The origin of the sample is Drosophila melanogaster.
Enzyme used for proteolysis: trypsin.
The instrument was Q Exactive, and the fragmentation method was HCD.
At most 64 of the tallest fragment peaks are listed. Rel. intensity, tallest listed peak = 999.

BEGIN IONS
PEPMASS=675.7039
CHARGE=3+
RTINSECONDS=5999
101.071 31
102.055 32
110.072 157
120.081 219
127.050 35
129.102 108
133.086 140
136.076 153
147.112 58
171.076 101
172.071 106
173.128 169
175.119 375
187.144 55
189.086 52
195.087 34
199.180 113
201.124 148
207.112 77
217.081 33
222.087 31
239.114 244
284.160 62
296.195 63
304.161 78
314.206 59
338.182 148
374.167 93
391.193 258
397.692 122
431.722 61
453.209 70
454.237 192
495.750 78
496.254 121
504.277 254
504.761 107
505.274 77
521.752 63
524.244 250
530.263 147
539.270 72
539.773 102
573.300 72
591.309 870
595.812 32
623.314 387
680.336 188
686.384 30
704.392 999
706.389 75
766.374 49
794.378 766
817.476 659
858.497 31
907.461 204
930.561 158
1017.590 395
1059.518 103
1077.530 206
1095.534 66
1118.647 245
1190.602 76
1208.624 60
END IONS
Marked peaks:
175.119	y1
304.161	y2
391.193	y3
504.277	y4
591.309	y5
704.392	y6
817.476	y7
930.561	y8
1017.590	y9
1118.647	y10
239.114	b2
338.182	b3
453.209	b4
524.244	b5
623.314	b6
680.336	b7
794.378	b8
397.692	b8 2+
907.461	b9
454.237	b9 2+
504.761	b10 2+
1095.534	b11
1208.624	b12
374.167	y3-NH3
573.300	y5-H2O
686.384	y6-H2O
495.750	b10-H2O 2+
1077.530	b11-H2O
539.270	b11-H2O 2+
595.812	b12-H2O 2+
496.254	a5
171.076	internal TS-H2O
172.071	internal GN
173.128	internal SL-CO
189.086	internal TS
201.124	internal SL
217.081	internal SE
296.195	internal SLL-H2O
314.206	internal SLL
102.055	E immonium
110.072	H immonium
Best match: THVDAVGNITSLLLSLSER (confidence 99%)
Formula: C87H149N25O30
Calculated mass: 2024.0902 Da
Matched intensity: 82%
Bonds covered: 17 of 18
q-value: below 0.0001
Neutral mass: 2024.090 Da